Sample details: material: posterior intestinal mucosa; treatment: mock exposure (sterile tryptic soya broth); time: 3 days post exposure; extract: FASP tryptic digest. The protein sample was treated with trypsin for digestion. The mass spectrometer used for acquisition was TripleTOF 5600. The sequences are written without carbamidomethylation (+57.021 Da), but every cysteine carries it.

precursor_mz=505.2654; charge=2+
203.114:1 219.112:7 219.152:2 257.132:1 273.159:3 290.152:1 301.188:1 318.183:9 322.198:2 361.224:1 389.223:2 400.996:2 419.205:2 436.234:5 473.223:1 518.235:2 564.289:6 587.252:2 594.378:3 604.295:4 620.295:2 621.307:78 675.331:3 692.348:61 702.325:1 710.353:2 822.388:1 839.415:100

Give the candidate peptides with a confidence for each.
AVFAGQNFR
Certainty: almost certain

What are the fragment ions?
436.234 [y3]; 564.289 [y4]; 621.307 [y5]; 692.348 [y6]; 839.415 [y7]; 318.183 [b3]; 389.223 [b4]; 419.205 [y3-NH3]; 604.295 [y5-NH3]; 675.331 [y6-NH3]; 822.388 [y7-NH3]; 361.224 [a4]; 219.112 [int(FA)]